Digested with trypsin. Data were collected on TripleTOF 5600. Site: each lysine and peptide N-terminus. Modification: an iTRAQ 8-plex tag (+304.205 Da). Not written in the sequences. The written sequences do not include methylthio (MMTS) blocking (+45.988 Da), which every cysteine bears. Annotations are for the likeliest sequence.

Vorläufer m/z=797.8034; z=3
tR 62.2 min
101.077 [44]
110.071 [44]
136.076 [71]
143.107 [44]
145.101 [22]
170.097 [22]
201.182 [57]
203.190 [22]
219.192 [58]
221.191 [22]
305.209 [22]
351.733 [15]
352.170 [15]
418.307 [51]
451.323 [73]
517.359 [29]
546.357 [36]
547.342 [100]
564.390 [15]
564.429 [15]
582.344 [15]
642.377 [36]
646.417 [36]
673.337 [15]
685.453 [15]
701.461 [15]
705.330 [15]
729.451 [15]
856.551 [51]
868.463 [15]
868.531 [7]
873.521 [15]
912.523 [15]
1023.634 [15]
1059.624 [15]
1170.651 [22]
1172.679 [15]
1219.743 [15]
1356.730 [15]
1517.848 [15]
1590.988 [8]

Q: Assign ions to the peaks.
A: 547.34: b2, 451.32: y1, 136.08: imm. Y, 418.31: b1, 856.55: b5, 110.07: imm. H, 646.42: b3, 701.46: y3, 873.52: y12^2, 1059.62: y6, 1172.68: y7, 1219.74: b8, 1517.85: y10-H2O

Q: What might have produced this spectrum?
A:
- IEVPLYSLLEQTHLK, probability 90%

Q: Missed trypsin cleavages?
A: Zero.

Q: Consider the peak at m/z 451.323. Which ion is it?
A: m/z 451.323: y1, the last residue (K), charge 1+.